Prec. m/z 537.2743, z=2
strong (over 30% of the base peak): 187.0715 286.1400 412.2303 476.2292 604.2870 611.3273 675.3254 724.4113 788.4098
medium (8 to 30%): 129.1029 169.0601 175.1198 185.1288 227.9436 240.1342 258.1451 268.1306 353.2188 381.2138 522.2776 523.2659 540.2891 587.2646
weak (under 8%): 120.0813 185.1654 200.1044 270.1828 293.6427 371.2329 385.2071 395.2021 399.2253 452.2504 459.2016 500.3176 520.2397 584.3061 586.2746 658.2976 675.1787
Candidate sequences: {"EGVLAQPM(ox)GR": "secure"}
PTMs: oxidation on M8
Theoretical neutral mass: 1072.5335 Da
Bond coverage: 6 of 9
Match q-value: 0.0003
Order taken from the database: E1-G2, P7-G9
Peaks accounted for: b2-H2O 169.0601, y1 175.1198, int LA 185.1288, b2 187.0715, int AQ 200.1044, a3 258.1451, b3-H2O 268.1306, int GVL 270.1828, b3 286.1400, b4-H2O 381.2138, b4 399.2253, y4-CH4SO 412.2303, b5-H2O 452.2504, y4-NH3 459.2016, y4 476.2292, y5-CH4SO 540.2891, y5-NH3 587.2646, y5 604.2870, y6-CH4SO 611.3273, y6-NH3 658.2976, y6 675.3254, y7-CH4SO 724.4113, y7 788.4098

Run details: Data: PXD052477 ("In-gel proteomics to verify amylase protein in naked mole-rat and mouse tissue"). Species listed for the study: Mus musculus and Heterocephalus glaber. Recorded for this sample: extract: in-gel tryptic digest. Protein cleavage by trypsin. Spectra were recorded on Orbitrap Exploris 480 using HCD fragmentation.